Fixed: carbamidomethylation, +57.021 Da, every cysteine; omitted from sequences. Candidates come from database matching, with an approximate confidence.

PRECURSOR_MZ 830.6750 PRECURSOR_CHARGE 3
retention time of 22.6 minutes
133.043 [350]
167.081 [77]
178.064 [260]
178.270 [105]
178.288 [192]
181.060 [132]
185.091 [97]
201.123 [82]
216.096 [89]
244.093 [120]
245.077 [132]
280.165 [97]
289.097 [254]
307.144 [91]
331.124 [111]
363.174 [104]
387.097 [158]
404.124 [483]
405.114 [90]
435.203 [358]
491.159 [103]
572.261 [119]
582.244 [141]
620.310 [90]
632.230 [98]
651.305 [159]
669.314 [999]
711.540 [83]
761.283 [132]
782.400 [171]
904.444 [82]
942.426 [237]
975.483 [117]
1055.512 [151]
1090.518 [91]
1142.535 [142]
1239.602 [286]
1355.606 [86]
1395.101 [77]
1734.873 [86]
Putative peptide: CQDIDECSQDPSLCLPHGACK
ID confidence: high
Modified residues: only the fixed ones; Formula: C98H156N30O38S4; Calculated monoisotopic mass: 2489.0080 Da; Precursor neutral mass: 2489.003 Da; Residues the ladder does not order: C1-Q2, I4-D5, C7-D10, G18-A19, C20-K21
Annotated peaks:
* 133.043 = a1
* 167.081 = internal PS-H2O
* 185.091 = internal PS
* 201.123 = internal SL
* 216.096 = internal SQ
* 244.093 = internal QD
* 245.077 = internal DE
* 289.097 = b2
* 307.144 = y2
* 331.124 = internal SQD
* 387.097 = b3-NH3
* 404.124 = b3
* 435.203 = y4
* 491.159 = internal CSQD
* 572.261 = y5
* 620.310 = y11^2
* 632.230 = b5
* 669.314 = y6
* 761.283 = b6
* 782.400 = y7
* 942.426 = y8
* 1055.512 = y9
* 1142.535 = y10
* 1239.602 = y11

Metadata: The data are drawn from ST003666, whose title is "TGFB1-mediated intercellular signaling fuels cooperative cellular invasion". The sample was obtained from Homo sapiens. Conditions of this sample: material: conditioned medium; strain: leader subpopulation. The digest was prepared with trypsin. The peptide ions were fragmented by HCD; the mass spectrometer was Thermo Orbitrap Fusion Lumos Tribrid.